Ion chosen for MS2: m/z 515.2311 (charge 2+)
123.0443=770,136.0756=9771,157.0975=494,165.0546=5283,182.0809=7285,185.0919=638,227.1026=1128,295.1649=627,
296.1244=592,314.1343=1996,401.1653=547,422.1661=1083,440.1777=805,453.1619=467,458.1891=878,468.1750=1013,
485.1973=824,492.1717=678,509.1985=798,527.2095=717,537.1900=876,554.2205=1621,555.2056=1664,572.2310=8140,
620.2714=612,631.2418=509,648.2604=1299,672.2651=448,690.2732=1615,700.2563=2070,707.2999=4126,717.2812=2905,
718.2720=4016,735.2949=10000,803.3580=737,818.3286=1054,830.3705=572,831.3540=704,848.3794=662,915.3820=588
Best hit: NTPGDYSLY, 0.85
Mods: none | Elemental formula: C46H64N10O17 | Calculated monoisotopic mass: 1028.4451 Da | Share of listed intensity explained: 56% | Bonds covered: 4 of 8
Ion assignments:
182.08 y1
295.16 y2
485.20 b5
648.26 b6
735.29 b7
848.38 b8
296.12 b3-NH3
468.18 b5-NH3
631.24 b6-NH3
717.28 b7-H2O
718.27 b7-NH3
830.37 b8-H2O
831.35 b8-NH3
707.30 a7
136.08 immonium Y

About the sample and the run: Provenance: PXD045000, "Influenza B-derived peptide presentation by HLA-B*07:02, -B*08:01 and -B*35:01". Derived from Homo sapiens. Sample details: strain: C1R.B*35:01; material: B-lymphoblastoid cells; genotype: transfected with HLA-B*35:01; treatment: uninfected; extract: HLA class I peptides immunopurified with W6/32 antibody; fraction: pool 4. Enzyme: none (no digestion step). Measured on Q Exactive.